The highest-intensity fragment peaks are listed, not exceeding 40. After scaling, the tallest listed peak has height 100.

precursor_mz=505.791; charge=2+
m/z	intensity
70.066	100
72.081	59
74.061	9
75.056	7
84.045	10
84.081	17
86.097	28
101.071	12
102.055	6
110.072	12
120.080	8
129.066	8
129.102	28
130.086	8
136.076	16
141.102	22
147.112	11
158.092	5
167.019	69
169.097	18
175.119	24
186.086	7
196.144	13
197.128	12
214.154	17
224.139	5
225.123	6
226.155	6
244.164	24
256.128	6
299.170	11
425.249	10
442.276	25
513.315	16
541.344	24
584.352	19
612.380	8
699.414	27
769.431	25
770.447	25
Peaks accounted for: y(1) (175.119) | y(4) (442.276) | y(5) (513.315) | y(6) (584.352) | y(8) (769.431) | b(3) (299.170) | y(1)-NH3 (158.092) | y(4)-NH3 (425.249) | b(2)-H2O (224.139) | b(2)-NH3 (225.123) | a(1) (101.071) | a(2) (214.154) | int AP-CO (141.102) | int AP (169.097) | int GQ (186.086) | immonium P (70.066) | immonium V (72.081) | immonium Q-NH3 (84.045) | immonium L/I (86.097)
Proposed peptide: QLGQAAPAVR
Match probability: 0.99
Calculated mass: 1009.5669 Da; Observed mass: 1009.567 Da

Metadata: The protease used was trypsin. Precursors were fragmented using HCD; instrument: Q Exactive.